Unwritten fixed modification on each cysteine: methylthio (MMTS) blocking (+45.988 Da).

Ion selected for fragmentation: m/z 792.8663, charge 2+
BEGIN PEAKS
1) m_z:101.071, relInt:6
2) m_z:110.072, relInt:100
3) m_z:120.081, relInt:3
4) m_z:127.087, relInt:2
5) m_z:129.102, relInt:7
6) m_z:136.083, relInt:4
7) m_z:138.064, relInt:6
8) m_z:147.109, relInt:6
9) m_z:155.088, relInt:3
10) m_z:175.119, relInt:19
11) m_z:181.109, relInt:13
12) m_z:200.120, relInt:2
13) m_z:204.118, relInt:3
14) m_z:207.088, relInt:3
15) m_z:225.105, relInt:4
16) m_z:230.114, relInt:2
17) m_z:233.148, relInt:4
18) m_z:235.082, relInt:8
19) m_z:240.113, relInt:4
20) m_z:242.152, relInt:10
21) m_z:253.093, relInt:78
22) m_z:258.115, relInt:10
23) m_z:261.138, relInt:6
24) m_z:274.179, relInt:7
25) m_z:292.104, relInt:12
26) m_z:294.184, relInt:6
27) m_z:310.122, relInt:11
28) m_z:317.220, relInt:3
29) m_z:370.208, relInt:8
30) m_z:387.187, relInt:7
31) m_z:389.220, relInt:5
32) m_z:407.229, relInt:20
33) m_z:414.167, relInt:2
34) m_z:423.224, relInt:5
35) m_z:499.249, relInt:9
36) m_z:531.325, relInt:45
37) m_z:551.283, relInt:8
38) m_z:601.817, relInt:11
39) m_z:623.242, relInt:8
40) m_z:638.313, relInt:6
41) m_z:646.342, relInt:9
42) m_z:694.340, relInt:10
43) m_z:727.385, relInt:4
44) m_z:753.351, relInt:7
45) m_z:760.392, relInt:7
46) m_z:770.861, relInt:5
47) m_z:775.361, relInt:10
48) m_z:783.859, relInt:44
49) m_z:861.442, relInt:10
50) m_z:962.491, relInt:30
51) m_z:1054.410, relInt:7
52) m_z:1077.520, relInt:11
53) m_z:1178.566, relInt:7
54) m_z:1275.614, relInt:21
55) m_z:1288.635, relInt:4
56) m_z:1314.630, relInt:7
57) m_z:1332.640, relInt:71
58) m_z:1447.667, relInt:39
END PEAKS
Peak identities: 175.119 -> y1 +R, 531.325 -> y5, 760.392 -> y7 +ND, 861.442 -> y8 +T, 962.491 -> y9 +T, 1077.520 -> y10 +D, 1178.566 -> y11 +T, 1275.614 -> y12 +P, 638.313 -> y12++, 1332.640 -> y13 +G, 1447.667 -> y14 +N[Deamidated], 253.093 -> b2 +HN[Deamidated], 623.242 -> b6, 1054.410 -> b10, 1314.630 -> y13-H2O, 235.082 -> b2-H2O, 292.104 -> b3-H2O, 783.859 -> p-H2O++, 110.072 -> Imm-H
Possible identities: {"HN[Deamidated]GPTDTTNDGTVVR": 0.99}
Modifications: deamidation on N2
Elemental formula: C63H101N21O27
Mass error: +0.3 ppm
Intensity explained: 68%
Bonds covered: 10 of 14
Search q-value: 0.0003
Observed mass: 1583.718 Da

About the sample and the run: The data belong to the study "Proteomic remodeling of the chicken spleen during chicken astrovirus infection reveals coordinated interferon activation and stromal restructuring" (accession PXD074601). In terms of species, the sample is from Gallus gallus. Protease: trypsin. These spectra were measured on Q Exactive.